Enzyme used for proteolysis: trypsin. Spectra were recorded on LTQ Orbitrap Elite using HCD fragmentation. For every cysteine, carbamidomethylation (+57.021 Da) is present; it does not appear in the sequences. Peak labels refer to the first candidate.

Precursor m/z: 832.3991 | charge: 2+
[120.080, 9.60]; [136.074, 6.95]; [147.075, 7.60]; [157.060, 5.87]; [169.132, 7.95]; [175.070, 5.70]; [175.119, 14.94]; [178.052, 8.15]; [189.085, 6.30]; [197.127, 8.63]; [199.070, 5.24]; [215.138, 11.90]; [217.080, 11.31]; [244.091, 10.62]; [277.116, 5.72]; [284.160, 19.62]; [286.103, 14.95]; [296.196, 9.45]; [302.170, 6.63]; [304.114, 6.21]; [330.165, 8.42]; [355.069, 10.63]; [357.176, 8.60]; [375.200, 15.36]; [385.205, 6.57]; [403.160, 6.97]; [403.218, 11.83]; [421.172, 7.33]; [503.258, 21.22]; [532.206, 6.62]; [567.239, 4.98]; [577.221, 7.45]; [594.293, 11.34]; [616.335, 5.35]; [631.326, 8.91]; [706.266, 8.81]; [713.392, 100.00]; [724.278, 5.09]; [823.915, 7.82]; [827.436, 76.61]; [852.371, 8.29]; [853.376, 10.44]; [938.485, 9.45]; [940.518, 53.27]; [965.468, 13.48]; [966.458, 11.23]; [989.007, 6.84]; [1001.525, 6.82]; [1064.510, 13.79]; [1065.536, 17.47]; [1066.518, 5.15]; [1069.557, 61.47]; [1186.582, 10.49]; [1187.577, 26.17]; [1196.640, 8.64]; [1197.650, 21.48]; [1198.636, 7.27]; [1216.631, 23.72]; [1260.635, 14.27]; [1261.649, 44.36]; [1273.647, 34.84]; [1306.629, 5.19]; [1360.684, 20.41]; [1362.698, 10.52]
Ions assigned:
120.080: imm. F
147.075: a2
157.060: b2-18
175.070: b2
175.119: y1
189.085: int SE-28
199.070: int SE-18
217.080: int SE
277.116: int FE
286.103: b3-18
304.114: b3
357.176: int ELN
375.200: y3
421.172: int ESGF
503.258: y4
577.221: b6-18
616.335: y5
706.266: b7-18
713.392: y6
724.278: b7
827.436: y7
940.518: y8
1069.557: y9
1216.631: y10
1273.647: y11
1360.684: y12
Peptide call: SSESGFELNPIQAER, probability 99%
Backbone bonds with an ion: 12 of 14 | Stretches of unproven order: A13-E14